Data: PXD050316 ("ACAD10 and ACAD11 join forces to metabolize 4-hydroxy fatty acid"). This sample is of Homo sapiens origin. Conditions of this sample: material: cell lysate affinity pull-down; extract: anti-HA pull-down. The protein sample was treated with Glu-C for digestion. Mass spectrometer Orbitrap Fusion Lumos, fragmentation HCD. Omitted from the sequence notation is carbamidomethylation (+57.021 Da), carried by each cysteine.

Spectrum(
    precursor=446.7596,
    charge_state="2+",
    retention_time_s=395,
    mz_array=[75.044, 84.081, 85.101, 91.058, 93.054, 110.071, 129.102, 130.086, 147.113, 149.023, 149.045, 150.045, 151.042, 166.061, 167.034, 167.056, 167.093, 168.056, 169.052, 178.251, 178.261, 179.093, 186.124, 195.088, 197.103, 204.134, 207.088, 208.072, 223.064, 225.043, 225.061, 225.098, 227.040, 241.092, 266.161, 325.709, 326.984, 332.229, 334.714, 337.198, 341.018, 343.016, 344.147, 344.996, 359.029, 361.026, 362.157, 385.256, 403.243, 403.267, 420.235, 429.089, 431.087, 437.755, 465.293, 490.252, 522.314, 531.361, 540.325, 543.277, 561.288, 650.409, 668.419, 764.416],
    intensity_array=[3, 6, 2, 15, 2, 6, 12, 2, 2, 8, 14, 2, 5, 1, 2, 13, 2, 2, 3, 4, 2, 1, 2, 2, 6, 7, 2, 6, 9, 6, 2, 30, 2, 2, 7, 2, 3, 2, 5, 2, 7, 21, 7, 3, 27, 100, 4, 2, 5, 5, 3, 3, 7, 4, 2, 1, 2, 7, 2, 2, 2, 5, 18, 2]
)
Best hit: SHHKAKGK (confidence 99%)
Modifications: none | Cleavages seen: 7 of 7 | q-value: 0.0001 | Precursor neutral mass: 891.505 Da
Identified fragments: y1 at 147.113; y2 at 204.134; y3 at 332.229; y4 at 403.267; y5 at 531.361; y6 at 668.419; y6^2+ at 334.714; y7^2+ at 403.243; b2 at 225.098; b3 at 362.157; b4 at 490.252; b5 at 561.288; y1-H2O at 129.102; y1-NH3 at 130.086; y2-H2O at 186.124; y4-H2O at 385.256; b2-H2O at 207.088; b3-H2O at 344.147; b5-H2O at 543.277; a2 at 197.103; p-H2O^2+ at 437.755; int HKA at 337.198; int HKAK at 465.293; K-NH3 immonium at 84.081; H immonium at 110.071